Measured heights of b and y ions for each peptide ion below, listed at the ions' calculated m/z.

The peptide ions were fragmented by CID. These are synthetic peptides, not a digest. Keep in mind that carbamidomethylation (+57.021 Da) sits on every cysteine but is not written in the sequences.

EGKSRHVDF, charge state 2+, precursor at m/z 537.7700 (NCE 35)
[
mz 166.086 intens 5 "y1"
mz 187.071 intens 1 "b2"
mz 281.113 intens 12 "y2"
mz 315.166 intens 3 "b3"
mz 348.183 intens 2 "b6^2"
mz 380.182 intens 5 "y3"
mz 380.690 intens 4 "y6^2"
mz 397.717 intens 28 "b7^2"
mz 402.198 intens 3 "b4"
mz 444.738 intens 9 "y7^2"
mz 455.230 intens 100 "b8^2"
mz 473.249 intens 42 "y8^2"
mz 517.241 intens 17 "y4"
mz 558.299 intens 6 "b5"
mz 673.342 intens 2 "y5"
mz 695.358 intens 12 "b6"
mz 760.374 intens 13 "y6"
mz 794.427 intens 10 "b7"
mz 888.469 intens 1 "y7"
mz 909.454 intens 1 "b8"
mz 945.490 intens 1 "y8"
]

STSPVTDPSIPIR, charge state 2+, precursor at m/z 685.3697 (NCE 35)
[
mz 276.119 intens 1 "b3"
mz 288.203 intens 1 "y2"
mz 341.716 intens 1 "y6^2"
mz 373.172 intens 1 "b4"
mz 385.256 intens 83 "y3"
mz 449.753 intens 1 "y8^2"
mz 472.240 intens 6 "b5"
mz 498.340 intens 4 "y4"
mz 499.287 intens 1 "y9^2"
mz 547.814 intens 100 "y10^2"
mz 573.288 intens 8 "b6"
mz 585.372 intens 3 "y5"
mz 591.330 intens 95 "y11^2"
mz 641.854 intens 1 "y12^2"
mz 682.425 intens 1 "y6"
mz 688.315 intens 1 "b7"
mz 785.368 intens 1 "b8"
mz 797.452 intens 28 "y7"
mz 872.400 intens 2 "b9"
mz 898.499 intens 42 "y8"
mz 985.484 intens 55 "b10"
mz 997.568 intens 4 "y9"
mz 1082.536 intens 1 "b11"
mz 1094.620 intens 18 "y10"
mz 1181.652 intens 5 "y11"
mz 1195.620 intens 2 "b12"
mz 1282.700 intens 1 "y12"
]

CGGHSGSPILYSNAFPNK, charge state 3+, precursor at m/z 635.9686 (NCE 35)
[
mz 218.059 intens 1 "b2"
mz 250.090 intens 1 "b5^2"
mz 261.156 intens 2 "y2"
mz 275.081 intens 1 "b3"
mz 322.116 intens 1 "b7^2"
mz 358.208 intens 42 "y3"
mz 370.643 intens 1 "b8^2"
mz 389.198 intens 1 "y7^2"
mz 412.140 intens 1 "b4"
mz 427.185 intens 6 "b9^2"
mz 470.730 intens 5 "y8^2"
mz 483.727 intens 19 "b10^2"
mz 505.277 intens 38 "y4"
mz 527.272 intens 7 "y9^2"
mz 556.193 intens 3 "b6"
mz 565.258 intens 22 "b11^2"
mz 576.314 intens 8 "y5"
mz 583.814 intens 1 "y10^2"
mz 608.774 intens 18 "b12^2"
mz 643.225 intens 1 "b7"
mz 665.796 intens 6 "b13^2"
mz 690.357 intens 7 "y6"
mz 701.314 intens 79 "b14^2"
mz 740.278 intens 1 "b8"
mz 774.849 intens 100 "b15^2"
mz 777.389 intens 13 "y7"
mz 816.412 intens 1 "y15^2"
mz 823.375 intens 4 "b16^2"
mz 844.923 intens 1 "y16^2"
mz 853.362 intens 8 "b9"
mz 880.396 intens 11 "b17^2"
mz 940.452 intens 9 "y8"
mz 966.446 intens 5 "b10"
mz 1053.536 intens 3 "y9"
mz 1129.510 intens 1 "b11"
mz 1166.620 intens 1 "y10"
mz 1216.542 intens 1 "b12"
mz 1330.584 intens 1 "b13"
]

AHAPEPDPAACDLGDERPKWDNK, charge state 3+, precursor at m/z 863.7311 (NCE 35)
[
mz 261.156 intens 2 "y2"
mz 280.140 intens 11 "b3"
mz 302.148 intens 1 "b6^2"
mz 376.183 intens 1 "y3"
mz 377.193 intens 2 "b4"
mz 394.208 intens 1 "y6^2"
mz 408.188 intens 1 "b8^2"
mz 472.259 intens 2 "y7^2"
mz 479.225 intens 1 "b10^2"
mz 506.236 intens 4 "b5"
mz 536.780 intens 5 "y8^2"
mz 559.240 intens 1 "b11^2"
mz 562.262 intens 2 "y4"
mz 594.294 intens 2 "y9^2"
mz 603.289 intens 2 "b6"
mz 673.296 intens 1 "b13^2"
mz 679.347 intens 8 "y11^2"
mz 690.357 intens 3 "y5"
mz 718.315 intens 13 "b7"
mz 759.320 intens 5 "b15^2"
mz 787.410 intens 5 "y6"
mz 815.368 intens 10 "b8"
mz 823.841 intens 5 "b16^2"
mz 852.394 intens 31 "y14^2"
mz 886.405 intens 1 "b9"
mz 901.892 intens 1 "b17^2"
mz 936.439 intens 40 "y16^2"
mz 943.511 intens 2 "y7"
mz 950.418 intens 3 "b18^2"
mz 957.442 intens 1 "b10"
mz 993.952 intens 1 "y17^2"
mz 1014.466 intens 2 "b19^2"
mz 1042.479 intens 16 "y18^2"
mz 1072.553 intens 7 "y8"
mz 1107.505 intens 2 "b20^2"
mz 1117.473 intens 4 "b11"
mz 1155.526 intens 100 "y20^2"
mz 1165.019 intens 14 "b21^2"
mz 1187.580 intens 1 "y9"
mz 1191.045 intens 19 "y21^2"
mz 1222.040 intens 1 "b22^2"
mz 1232.500 intens 3 "b12"
mz 1244.602 intens 2 "y10"
mz 1259.574 intens 1 "y22^2"
mz 1345.584 intens 1 "b13"
mz 1357.686 intens 1 "y11"
mz 1402.606 intens 1 "b14"
mz 1472.713 intens 1 "y12"
mz 1517.633 intens 3 "b15"
mz 1646.675 intens 1 "b16"
mz 1703.781 intens 1 "y14"
mz 1871.870 intens 2 "y16"
]

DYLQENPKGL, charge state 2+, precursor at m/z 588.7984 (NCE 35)
[
mz 189.123 intens 15 "y2"
mz 279.098 intens 59 "b2"
mz 317.218 intens 9 "y3"
mz 329.182 intens 1 "y6^2"
mz 392.182 intens 43 "b3"
mz 393.211 intens 8 "y7^2"
mz 414.271 intens 100 "y4"
mz 449.753 intens 51 "y8^2"
mz 494.740 intens 11 "b8^2"
mz 520.240 intens 21 "b4"
mz 523.251 intens 13 "b9^2"
mz 528.314 intens 55 "y5"
mz 531.285 intens 6 "y9^2"
mz 649.283 intens 37 "b5"
mz 657.357 intens 75 "y6"
mz 763.326 intens 68 "b6"
mz 785.415 intens 90 "y7"
mz 860.378 intens 5 "b7"
mz 898.499 intens 50 "y8"
mz 988.473 intens 50 "b8"
mz 1045.495 intens 8 "b9"
mz 1061.563 intens 1 "y9"
]